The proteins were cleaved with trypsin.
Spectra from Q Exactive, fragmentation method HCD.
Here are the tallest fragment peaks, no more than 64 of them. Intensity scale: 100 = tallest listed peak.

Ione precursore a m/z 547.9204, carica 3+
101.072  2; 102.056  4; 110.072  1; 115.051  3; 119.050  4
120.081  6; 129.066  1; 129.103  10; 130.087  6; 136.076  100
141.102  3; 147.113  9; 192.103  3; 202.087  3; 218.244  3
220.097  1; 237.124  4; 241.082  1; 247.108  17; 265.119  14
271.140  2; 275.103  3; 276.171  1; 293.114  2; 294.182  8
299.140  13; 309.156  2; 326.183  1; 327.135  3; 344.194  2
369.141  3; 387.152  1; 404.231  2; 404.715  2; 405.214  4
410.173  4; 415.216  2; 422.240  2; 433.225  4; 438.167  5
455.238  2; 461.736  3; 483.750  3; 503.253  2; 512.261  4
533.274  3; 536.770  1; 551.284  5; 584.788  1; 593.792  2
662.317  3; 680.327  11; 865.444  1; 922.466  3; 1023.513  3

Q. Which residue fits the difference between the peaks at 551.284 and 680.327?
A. The gap equals 129.043 and corresponds to glutamate (E), which has a residue mass of 129.043.

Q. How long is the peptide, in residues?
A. Its length is 11 residues.

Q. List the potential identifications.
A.
1. EYYYTK[GG]EEQFK - confident, 99%

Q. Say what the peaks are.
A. 101.072 -> imm Q, 102.056 -> a1, 120.081 -> imm F, 129.103 -> y1-H2O, 130.087 -> y1-NH3, 136.076 -> imm Y, 147.113 -> y1, 265.119 -> a2, 275.103 -> b2-H2O, 276.171 -> y2-H2O, 293.114 -> b2, 294.182 -> y2, 299.140 -> internal YY-CO, 326.183 -> internal TK[GG]-H2O, 327.135 -> internal YY, 344.194 -> internal TK[GG], 369.141 -> internal EEQ-H2O, 387.152 -> internal EEQ, 404.231 -> y3-H2O, 405.214 -> y3-NH3, 422.240 -> y3, 438.167 -> b3-H2O, 461.736 -> y6^2, 503.253 -> y7-H2O^2, 512.261 -> y7^2, 533.274 -> y4-H2O, 551.284 -> y4, 584.788 -> y8-H2O^2, 593.792 -> y8^2, 662.317 -> y5-H2O, 680.327 -> y5, 922.466 -> y6, 1023.513 -> y7

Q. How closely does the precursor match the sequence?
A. The m/z calculates to 547.9192, so the error is +2.1 ppm.